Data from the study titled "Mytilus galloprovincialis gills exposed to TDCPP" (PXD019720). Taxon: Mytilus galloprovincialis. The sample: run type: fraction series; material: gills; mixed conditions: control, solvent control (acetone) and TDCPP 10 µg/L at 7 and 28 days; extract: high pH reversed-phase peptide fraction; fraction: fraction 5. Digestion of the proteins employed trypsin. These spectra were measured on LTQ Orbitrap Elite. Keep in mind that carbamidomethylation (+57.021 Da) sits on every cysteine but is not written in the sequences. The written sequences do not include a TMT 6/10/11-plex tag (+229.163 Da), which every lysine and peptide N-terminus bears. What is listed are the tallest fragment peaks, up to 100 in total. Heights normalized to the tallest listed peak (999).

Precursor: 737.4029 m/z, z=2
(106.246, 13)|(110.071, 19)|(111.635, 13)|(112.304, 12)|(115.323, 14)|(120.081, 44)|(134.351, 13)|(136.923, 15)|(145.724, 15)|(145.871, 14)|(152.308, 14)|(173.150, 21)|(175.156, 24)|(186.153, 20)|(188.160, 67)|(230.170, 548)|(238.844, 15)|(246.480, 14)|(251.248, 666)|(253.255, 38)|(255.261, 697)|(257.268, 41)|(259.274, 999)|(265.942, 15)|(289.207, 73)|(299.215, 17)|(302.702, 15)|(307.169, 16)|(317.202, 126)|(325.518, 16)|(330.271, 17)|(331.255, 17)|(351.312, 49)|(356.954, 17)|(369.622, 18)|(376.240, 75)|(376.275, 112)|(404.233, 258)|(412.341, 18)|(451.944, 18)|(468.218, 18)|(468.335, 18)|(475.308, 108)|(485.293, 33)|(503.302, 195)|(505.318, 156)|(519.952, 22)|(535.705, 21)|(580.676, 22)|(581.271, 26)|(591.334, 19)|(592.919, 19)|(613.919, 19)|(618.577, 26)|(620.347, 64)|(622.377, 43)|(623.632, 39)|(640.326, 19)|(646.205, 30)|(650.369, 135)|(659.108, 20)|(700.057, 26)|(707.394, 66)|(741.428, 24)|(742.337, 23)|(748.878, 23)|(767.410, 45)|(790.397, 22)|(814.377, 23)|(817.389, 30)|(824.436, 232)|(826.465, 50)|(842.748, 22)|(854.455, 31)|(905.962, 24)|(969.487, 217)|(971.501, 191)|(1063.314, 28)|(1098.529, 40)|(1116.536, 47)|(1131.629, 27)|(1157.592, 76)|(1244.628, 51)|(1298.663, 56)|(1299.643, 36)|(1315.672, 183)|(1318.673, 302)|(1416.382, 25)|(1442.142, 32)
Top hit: SSVFGFDEK
Match probability: 99%
Elemental formula: C62[13C]8H106N12[15N]2O20 | Calculated monoisotopic mass: 1472.7917 Da | Intensity explained: 40% | Backbone bonds with an ion: 8 of 8 | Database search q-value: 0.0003 | Source protein: Major vault protein (MGAL_10B032723, A0A8B6C603) | Protein positions: 650-658 | Observed mass: 1472.791 Da
Peak labels:
- whole tag, 230.170
- b2, 404.233
- y5, 824.436
- b7, 969.487
- b3, 503.302
- y6, 971.501
- y2, 505.318
- b4, 650.369
- b1, 317.202
- y1, 376.275
- a3, 475.308
- y8, 1157.592
- a2, 376.240
- a1, 289.207
- b5, 707.394
- y3, 620.347
- a6, 826.465
- y4, 767.410
- F immonium, 120.081
- a4, 622.377
- b8, 1098.529
- b3-H2O, 485.293
- b6, 854.455